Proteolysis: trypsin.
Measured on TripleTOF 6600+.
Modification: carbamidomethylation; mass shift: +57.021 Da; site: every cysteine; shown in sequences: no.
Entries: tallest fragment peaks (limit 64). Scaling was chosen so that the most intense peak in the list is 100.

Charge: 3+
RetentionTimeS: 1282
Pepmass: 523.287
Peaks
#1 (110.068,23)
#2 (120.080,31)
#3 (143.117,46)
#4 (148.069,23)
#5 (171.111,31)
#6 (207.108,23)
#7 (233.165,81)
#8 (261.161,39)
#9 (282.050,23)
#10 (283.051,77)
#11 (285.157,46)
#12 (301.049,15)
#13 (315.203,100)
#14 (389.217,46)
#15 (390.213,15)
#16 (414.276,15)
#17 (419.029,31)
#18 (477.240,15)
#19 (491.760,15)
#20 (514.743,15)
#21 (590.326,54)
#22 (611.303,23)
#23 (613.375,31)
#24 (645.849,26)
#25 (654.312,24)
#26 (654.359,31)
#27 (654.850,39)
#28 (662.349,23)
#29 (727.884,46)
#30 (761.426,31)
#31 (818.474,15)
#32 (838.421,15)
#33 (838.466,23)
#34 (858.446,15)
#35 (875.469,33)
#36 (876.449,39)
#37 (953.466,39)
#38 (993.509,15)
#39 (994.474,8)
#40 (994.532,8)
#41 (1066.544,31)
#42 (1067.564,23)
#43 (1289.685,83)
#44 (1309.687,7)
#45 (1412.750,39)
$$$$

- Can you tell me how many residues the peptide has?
  Residue count: 14.

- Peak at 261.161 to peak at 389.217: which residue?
  Between the peaks lies a gap of 128.056, matching glutamine (Q), for which the residue mass is 128.059.

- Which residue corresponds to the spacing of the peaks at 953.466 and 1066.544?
  Taking the difference yields 113.078, in agreement with leucine or isoleucine (L/I), residue mass 113.084.

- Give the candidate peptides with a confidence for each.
  IFQILDSEAHVPAK
Probability: 0.99
Runners-up: none in contention

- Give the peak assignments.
  y3 315.203, y12-H2O 1289.685, a2 233.165, y11²⁺ 590.326, b3 389.217, y13²⁺ 727.884, b2 261.161, y9 953.466, y12²⁺ 654.359, y10 1066.544, immonium F 120.080, y12-NH3²⁺ 645.849, y4 414.276, y9²⁺ 477.240